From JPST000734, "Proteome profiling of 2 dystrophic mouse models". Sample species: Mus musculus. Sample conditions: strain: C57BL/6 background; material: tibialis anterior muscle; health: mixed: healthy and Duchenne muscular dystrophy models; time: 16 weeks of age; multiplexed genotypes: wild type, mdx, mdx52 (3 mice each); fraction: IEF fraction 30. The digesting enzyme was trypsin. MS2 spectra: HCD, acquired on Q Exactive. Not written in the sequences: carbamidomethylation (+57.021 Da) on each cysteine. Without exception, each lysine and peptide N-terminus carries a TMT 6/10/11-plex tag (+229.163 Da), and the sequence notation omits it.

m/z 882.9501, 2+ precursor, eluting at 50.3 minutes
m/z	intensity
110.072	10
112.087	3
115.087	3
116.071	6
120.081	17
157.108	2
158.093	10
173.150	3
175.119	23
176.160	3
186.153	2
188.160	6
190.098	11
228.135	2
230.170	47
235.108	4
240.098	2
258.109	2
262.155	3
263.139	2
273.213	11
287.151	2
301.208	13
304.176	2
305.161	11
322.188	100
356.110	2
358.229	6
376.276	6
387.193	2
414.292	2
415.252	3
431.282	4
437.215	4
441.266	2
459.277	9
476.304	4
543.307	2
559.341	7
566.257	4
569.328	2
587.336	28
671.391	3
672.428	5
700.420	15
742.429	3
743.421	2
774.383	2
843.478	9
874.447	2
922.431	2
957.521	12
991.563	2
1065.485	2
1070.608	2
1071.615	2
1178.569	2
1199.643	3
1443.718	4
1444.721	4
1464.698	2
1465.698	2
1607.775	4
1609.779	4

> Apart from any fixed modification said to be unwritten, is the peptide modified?
Yes, it has methylation on E6.

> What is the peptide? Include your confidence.
AGTQIE(+14.02)NIEEDFR (prob. 90%)

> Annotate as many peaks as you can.
112.09: imm. R-17
120.08: imm. F
157.11: y1-18
158.09: y1-17
175.12: y1
228.14: internal NI
230.17: cleaved tag
240.10: internal E(+14.02)N-18
258.11: internal E(+14.02)N
273.21: a1
301.21: b1
304.18: y2-18
305.16: y2-17
322.19: y2
358.23: b2
431.28: a3
437.22: y3
441.27: b3-18
459.28: b3
559.34: a4
566.26: y4
569.33: b4-18
587.34: b4
672.43: a5
700.42: b5
843.48: b6
874.45: precursor-17^2
922.43: y7
957.52: b7
1065.49: y8
1070.61: b8
1071.62: b8 M+1
1178.57: y9
1199.64: b9
1443.72: b11
1444.72: b11 M+1
1464.70: y12
1465.70: y12 M+1